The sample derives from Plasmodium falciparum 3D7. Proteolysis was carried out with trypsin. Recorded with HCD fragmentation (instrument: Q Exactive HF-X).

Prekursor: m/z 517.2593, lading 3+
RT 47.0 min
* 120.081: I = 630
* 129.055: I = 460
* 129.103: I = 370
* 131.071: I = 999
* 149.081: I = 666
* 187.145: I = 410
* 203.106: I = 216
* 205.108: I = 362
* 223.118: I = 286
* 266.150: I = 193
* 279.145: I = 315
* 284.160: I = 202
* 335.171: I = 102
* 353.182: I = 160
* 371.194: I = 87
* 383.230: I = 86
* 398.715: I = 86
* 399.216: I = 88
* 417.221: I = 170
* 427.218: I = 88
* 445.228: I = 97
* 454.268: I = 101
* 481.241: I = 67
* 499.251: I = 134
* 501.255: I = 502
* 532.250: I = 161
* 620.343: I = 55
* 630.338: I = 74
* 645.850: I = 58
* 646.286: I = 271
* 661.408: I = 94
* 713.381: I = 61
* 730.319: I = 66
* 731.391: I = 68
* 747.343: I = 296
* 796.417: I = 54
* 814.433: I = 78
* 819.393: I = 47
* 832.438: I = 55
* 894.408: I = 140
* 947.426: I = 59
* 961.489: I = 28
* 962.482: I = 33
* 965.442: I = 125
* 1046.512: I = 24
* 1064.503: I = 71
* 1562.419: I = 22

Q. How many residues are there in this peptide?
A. 14 residues long.

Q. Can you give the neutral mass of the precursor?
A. It is 1548.756 Da, since (m/z − 1.00728) × 3 gives that value.

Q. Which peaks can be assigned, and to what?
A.
417.221 y3
532.250 y4
646.286 y5
747.343 y6
894.408 y7
965.442 y8
1064.503 y9
203.106 b2
730.319 y6-NH3
947.426 y8-H2O
1046.512 y9-H2O
266.150 PSV-H2O internal
284.160 PSV internal
383.230 PSVV internal
454.268 PSVVA internal
120.081 F immonium

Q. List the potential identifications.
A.
* TTPSVVAFTNDNQR | 99%

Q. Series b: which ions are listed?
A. b2.

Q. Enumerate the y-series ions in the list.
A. y3, y4, y5, y6, y7, y8 and y9.